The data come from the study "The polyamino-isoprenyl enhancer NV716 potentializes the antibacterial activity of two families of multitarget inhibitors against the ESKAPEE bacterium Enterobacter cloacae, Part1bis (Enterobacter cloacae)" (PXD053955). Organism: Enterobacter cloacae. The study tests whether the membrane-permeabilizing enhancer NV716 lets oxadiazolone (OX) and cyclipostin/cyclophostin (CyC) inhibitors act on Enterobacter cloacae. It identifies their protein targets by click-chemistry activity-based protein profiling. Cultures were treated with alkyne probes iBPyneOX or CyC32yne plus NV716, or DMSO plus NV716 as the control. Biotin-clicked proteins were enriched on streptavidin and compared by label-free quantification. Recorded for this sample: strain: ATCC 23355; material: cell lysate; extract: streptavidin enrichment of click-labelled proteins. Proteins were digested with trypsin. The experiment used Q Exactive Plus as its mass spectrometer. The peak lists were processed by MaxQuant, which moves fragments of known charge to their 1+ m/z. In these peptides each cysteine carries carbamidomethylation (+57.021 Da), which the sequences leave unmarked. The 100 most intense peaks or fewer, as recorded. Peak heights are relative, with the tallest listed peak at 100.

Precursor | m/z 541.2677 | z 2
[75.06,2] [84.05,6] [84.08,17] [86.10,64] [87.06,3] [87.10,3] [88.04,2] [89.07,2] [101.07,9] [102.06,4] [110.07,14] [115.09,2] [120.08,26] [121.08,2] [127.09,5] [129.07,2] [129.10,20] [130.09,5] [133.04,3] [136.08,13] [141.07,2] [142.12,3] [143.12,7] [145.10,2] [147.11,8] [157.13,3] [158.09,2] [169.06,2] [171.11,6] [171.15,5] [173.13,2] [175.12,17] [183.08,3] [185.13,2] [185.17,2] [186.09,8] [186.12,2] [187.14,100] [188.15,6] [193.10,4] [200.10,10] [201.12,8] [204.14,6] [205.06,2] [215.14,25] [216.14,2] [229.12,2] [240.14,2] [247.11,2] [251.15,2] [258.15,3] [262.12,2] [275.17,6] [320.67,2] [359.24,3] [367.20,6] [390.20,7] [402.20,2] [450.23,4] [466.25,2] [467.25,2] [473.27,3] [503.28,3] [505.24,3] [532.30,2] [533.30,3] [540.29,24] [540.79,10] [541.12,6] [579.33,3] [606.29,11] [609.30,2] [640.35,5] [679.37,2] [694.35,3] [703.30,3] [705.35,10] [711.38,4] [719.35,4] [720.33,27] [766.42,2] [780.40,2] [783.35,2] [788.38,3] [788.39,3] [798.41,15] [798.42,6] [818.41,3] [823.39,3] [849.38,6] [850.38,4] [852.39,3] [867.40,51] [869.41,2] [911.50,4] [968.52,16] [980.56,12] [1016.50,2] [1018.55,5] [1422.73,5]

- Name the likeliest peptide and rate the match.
  TLFNTNTDR - 0.99

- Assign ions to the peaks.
  y_1	175.12
y_4	505.24
y_5	606.29
y_6	720.33
y_7	867.40
b_2	215.14
y_1-NH3	158.09
y_6-NH3	703.30
y_7-H2O	849.38
a_2	187.14
int(FN)	262.12
imm(L/I)	86.10
imm(N)	87.06
imm(D)	88.04
imm(F)	120.08
imm(L/I) isotope	87.10
imm(F) isotope	121.08
a_2 isotope	188.15
b_2 isotope	216.14
y_7-H2O isotope	850.38

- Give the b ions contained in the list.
  b2.